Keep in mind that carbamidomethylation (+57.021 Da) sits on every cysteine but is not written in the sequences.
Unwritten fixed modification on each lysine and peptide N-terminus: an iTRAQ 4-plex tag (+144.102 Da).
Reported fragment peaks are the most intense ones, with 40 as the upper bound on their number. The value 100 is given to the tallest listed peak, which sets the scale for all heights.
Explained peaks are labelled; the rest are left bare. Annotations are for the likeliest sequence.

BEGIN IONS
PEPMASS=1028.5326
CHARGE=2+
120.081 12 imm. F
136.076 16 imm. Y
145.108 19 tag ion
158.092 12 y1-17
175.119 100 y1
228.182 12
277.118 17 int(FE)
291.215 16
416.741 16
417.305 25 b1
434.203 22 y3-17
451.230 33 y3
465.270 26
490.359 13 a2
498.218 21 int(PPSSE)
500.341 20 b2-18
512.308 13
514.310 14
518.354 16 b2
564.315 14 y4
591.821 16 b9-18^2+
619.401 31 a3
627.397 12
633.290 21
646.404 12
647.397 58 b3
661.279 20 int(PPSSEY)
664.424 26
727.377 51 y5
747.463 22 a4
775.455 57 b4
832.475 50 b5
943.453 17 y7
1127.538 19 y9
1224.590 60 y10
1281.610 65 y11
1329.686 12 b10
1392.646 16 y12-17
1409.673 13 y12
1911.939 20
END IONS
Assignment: KTEQGPPSSEYIFER - secure, 99%
Mods: only the fixed ones | Calculated monoisotopic mass: 2055.0517 Da | Error: -0.5 ppm | Intensity explained: 82% | Bond coverage: 11 of 14 | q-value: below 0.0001 | Protein: Ornithine aminotransferase, mitochondrial (Oat, P29758) | Position in protein: 32-46

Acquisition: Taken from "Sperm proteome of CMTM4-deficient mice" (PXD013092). The sample derives from Mus musculus. Sample details: material: sperm; itraq mix: Cmtm4 knockout and wild type. The proteins underwent trypsin digestion. The instrument used was Q Exactive.